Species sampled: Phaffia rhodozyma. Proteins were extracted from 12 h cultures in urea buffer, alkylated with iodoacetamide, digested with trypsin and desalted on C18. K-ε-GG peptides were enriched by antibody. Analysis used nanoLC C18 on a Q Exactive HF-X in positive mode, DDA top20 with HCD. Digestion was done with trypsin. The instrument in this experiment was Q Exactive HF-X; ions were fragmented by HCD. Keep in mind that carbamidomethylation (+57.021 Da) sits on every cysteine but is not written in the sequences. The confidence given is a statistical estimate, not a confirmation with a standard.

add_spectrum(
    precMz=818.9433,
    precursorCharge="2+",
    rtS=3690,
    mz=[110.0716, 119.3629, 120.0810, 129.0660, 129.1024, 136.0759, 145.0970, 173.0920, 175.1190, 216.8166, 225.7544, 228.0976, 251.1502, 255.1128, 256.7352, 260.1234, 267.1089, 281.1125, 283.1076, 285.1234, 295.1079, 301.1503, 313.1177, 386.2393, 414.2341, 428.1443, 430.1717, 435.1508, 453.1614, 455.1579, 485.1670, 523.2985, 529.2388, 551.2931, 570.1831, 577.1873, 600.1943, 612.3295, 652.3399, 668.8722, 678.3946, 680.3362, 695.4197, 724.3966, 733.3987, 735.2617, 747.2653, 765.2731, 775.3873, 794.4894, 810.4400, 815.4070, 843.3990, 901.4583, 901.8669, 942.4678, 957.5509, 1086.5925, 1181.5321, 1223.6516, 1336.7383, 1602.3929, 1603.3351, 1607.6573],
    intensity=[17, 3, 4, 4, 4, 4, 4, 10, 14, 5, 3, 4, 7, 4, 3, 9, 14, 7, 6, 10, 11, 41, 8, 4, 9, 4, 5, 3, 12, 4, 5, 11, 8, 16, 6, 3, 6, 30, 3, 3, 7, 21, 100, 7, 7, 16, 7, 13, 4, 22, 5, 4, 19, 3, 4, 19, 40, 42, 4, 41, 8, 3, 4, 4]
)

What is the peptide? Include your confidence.
TAQIHEYVPGGPVLR
Confidence: 0.99

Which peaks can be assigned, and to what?
y1 at 175.1190; y7 at 695.4197; y8 at 794.4894; y9 at 957.5509; y10 at 1086.5925; y11 at 1223.6516; y11^2 at 612.3295; y12 at 1336.7383; y12^2 at 668.8722; b2 at 173.0920; b3 at 301.1503; b4 at 414.2341; b5 at 551.2931; b6 at 680.3362; b7 at 843.3990; b8 at 942.4678; y7-NH3 at 678.3946; a2 at 145.0970; a4 at 386.2393; a5 at 523.2985; a6 at 652.3399; a7 at 815.4070; int. IH at 251.1502; int. HE at 267.1089; int. HEY at 430.1717; int. HEYV at 529.2388; immonium H at 110.0716; immonium Y at 136.0759